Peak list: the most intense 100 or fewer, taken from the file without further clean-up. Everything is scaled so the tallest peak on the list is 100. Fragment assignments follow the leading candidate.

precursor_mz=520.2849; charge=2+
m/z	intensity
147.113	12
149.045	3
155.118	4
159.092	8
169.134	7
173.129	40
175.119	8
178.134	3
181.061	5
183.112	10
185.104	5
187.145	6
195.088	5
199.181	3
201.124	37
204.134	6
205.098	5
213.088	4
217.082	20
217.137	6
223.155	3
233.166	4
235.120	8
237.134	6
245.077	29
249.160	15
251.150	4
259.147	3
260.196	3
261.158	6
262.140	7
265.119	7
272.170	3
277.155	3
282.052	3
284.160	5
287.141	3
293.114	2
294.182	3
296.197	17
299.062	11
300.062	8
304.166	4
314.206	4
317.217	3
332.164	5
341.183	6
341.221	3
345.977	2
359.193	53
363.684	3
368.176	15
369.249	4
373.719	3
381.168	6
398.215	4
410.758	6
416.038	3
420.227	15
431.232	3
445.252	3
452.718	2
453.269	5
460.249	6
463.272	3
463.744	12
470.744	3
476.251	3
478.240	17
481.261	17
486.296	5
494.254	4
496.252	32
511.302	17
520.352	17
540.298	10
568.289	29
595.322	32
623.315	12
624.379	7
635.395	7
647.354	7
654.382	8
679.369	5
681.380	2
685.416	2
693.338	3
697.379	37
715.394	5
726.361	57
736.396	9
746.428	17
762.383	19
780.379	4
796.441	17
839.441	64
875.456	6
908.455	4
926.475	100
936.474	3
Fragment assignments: {"147.113": "y1 +K", "262.140": "y2 +D", "359.193": "y3 +P", "496.252": "y4 +H", "595.322": "y5 +V", "726.361": "y6 +M", "363.684": "y6^2", "839.441": "y7 +L", "420.227": "y7^2", "926.475": "y8 +S", "463.744": "y8^2", "201.124": "b2 +IS", "314.206": "b3 +L", "445.252": "b4 +M", "681.380": "b6 +VH", "341.183": "y3-H2O", "478.240": "y4-H2O", "183.112": "b2-H2O", "296.197": "b3-H2O", "173.129": "a2", "213.088": "PD internal", "235.120": "HP internal", "237.134": "VH internal", "332.164": "SLM internal", "368.176": "MVH internal", "431.232": "SLMV internal", "481.261": "LMVH internal"}
Possible identities:
#1 ISLMVHPDK | 0.99
Elemental formula: C46H78N12O13S
Monoisotopic mass: 1038.5532 Da
Source protein: Chaperone DnaJ-domain superfamily protein (At5g22080, Q9C580)
Order taken from the database: none

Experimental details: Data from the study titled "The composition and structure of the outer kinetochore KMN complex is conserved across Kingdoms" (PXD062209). The specimen is from Arabidopsis thaliana. The sample: material: cell suspension culture; extract: GSrhino affinity purification, on-bead digest. enzyme=trypsin. Spectra from Q Exactive.